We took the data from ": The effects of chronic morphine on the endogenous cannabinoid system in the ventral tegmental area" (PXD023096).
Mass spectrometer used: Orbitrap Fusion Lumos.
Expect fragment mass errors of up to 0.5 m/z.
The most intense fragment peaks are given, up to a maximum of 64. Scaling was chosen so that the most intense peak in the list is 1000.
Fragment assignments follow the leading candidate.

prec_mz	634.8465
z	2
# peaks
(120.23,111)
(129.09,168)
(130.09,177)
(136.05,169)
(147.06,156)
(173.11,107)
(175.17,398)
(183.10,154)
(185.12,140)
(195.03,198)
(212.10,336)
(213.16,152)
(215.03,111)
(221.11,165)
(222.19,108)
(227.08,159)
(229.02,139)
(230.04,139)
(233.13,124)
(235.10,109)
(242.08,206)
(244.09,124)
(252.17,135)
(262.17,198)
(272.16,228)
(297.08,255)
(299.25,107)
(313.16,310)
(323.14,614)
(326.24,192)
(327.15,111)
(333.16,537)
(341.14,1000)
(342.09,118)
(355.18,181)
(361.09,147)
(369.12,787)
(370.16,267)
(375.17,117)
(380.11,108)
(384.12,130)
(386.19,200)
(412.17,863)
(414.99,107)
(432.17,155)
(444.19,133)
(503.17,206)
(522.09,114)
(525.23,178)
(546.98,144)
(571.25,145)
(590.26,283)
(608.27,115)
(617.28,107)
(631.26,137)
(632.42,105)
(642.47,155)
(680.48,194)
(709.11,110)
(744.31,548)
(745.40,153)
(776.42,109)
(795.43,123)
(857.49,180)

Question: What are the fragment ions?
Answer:
b3 341.14
b4 412.17
b3-H2O 323.14
y7 744.31
y3 333.16
a3 313.16
y5 503.17
b2-H2O 195.03
y2 262.17
y8 857.49
b5 525.23
y1-NH3 130.09
y1-H2O 129.09
y1 147.06
y4 432.17
y7+i 745.40
a2 185.12
y6 631.26
y2-H2O 244.09

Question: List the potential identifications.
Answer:
* [Ammonia-loss]-QTQAILQAVADK: 0.99

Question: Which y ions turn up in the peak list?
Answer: y1, y2, y3, y4, y5, y6, y7 and y8.

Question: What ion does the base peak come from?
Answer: m/z 341.14: b3, the first 3 residues (QTQ), charge 1+.

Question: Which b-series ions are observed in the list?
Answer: b3, b4 and b5.

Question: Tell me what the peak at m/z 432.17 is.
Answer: It is y4 at m/z 432.17: the last 4 residues (VADK), charge 1+.